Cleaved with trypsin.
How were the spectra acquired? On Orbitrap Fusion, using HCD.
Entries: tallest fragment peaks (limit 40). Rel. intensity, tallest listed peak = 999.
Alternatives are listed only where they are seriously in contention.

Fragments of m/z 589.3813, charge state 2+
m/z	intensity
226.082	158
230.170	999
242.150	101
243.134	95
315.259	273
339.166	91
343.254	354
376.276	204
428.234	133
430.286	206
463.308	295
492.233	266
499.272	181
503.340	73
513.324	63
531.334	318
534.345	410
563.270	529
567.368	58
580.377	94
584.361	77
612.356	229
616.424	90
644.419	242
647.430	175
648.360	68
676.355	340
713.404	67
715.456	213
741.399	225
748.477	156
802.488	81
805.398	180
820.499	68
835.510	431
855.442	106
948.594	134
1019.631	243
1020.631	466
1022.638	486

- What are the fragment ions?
  y1 = 376.28, y2 = 463.31, y3 = 534.35, y4 = 647.43, y5 = 748.48, y6 = 835.51, b1 = 343.25, b2 = 430.29, b3 = 531.33, b4 = 644.42, b5 = 715.46, b6 = 802.49, b3-H2O = 513.32, a1 = 315.26, a3 = 503.34, a4 = 616.42, precursor-H2O^2 = 580.38, tag ion = 230.17

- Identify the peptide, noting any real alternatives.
  (+229.16)-LSTIASK(+229.16)
Confidence: high

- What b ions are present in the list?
  b1, b2, b3, b4, b5 and b6.